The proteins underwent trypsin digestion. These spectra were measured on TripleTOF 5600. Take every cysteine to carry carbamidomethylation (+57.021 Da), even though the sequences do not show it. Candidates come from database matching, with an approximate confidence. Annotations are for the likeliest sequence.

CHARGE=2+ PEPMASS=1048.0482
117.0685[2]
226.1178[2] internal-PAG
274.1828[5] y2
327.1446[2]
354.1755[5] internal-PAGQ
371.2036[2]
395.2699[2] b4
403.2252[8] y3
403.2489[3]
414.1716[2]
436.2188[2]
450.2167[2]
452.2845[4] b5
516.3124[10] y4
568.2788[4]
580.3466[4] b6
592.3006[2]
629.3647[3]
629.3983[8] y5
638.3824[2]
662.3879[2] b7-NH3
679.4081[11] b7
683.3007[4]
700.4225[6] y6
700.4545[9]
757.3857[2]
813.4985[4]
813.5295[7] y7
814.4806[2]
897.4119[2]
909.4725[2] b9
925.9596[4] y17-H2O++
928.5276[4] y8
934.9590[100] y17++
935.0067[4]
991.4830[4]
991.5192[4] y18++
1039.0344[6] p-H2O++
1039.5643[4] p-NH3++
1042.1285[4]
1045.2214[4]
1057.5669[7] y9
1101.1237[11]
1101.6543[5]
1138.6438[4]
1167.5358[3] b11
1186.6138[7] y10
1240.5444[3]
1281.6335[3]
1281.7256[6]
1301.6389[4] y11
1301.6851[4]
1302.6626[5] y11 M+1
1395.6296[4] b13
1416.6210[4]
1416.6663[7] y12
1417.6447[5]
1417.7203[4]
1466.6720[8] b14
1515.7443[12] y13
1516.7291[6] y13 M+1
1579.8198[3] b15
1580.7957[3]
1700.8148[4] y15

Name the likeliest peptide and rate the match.
1. LLPAGQVDDEEDLALLEVR 0.99

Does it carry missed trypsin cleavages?
No missed sites.

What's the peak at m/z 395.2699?
m/z 395.2699 is assigned as b4, that is, the first 4 residues (LLPA), charge 1+.